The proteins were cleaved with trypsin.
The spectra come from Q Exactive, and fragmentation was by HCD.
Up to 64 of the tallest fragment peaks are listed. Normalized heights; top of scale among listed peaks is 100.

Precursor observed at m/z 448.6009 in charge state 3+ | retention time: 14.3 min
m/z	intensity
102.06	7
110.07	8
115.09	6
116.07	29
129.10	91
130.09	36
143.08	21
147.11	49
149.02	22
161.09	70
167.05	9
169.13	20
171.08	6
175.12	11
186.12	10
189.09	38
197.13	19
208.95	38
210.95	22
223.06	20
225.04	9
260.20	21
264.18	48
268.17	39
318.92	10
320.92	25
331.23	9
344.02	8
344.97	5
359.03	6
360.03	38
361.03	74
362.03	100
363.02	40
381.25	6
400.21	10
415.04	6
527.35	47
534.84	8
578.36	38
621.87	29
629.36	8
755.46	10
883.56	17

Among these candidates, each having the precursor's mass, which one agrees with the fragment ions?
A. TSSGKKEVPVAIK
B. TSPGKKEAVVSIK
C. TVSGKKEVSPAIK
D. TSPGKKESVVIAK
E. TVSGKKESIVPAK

A. b and y ions matched: 11 for A, 5 for B, 4 for C, 5 for D and 4 for E.

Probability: 99%
Ions assigned:
* 129.10 = y1-H2O
* 161.09 = a2
* 147.11 = y1
* 264.18 = y5 2+
* 527.35 = y5
* 268.17 = internal PVA
* 578.36 = y11 2+
* 189.09 = b2
* 130.09 = y1-NH3
* 621.87 = y12 2+
* 260.20 = y2
* 883.56 = y8
* 755.46 = y7
* 331.23 = y3
* 534.84 = y10 2+
* 102.06 = immonium E
* 171.08 = b2-H2O
* 381.25 = internal PVAI